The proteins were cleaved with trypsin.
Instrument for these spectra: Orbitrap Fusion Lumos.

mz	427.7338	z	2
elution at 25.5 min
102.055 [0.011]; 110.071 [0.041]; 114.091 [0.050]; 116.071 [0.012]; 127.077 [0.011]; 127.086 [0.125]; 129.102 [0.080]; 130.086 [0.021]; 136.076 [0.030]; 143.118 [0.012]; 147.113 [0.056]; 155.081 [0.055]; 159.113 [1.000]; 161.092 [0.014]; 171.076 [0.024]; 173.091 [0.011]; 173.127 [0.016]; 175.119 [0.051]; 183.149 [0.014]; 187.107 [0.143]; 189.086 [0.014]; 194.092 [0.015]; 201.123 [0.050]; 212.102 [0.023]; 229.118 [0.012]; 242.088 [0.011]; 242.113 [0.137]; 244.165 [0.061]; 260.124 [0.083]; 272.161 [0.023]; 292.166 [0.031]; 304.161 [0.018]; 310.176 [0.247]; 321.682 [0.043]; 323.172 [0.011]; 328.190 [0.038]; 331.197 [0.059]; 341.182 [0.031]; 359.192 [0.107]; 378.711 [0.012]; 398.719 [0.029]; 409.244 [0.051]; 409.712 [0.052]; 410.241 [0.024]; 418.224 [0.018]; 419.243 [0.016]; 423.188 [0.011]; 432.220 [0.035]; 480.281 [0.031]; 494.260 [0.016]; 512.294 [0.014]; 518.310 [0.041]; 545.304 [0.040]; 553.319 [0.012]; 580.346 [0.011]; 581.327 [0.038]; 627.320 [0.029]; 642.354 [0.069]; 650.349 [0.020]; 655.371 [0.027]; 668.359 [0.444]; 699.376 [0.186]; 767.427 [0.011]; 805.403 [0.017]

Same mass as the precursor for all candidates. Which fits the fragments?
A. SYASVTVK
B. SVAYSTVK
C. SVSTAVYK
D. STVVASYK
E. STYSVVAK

Pick C, SVSTAVYK.

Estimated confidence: 0.99
Fragment ions: 129.102 is y1-H2O, 130.086 is y1-NH3, 136.076 is imm(Y), 147.113 is y1, 155.081 is internal TA-H2O, 159.113 is a2, 161.092 is internal ST-CO, 171.076 is internal ST-H2O, 173.091 is internal TA, 187.107 is b2, 189.086 is internal ST, 242.113 is internal STA-H2O, 260.124 is internal STA, 272.161 is internal TAV, 292.166 is y2-H2O, 310.176 is y2, 359.192 is internal VSTA, 409.244 is y3, 480.281 is y4, 581.327 is y5, 650.349 is y6-H2O, 668.359 is y6, 767.427 is y7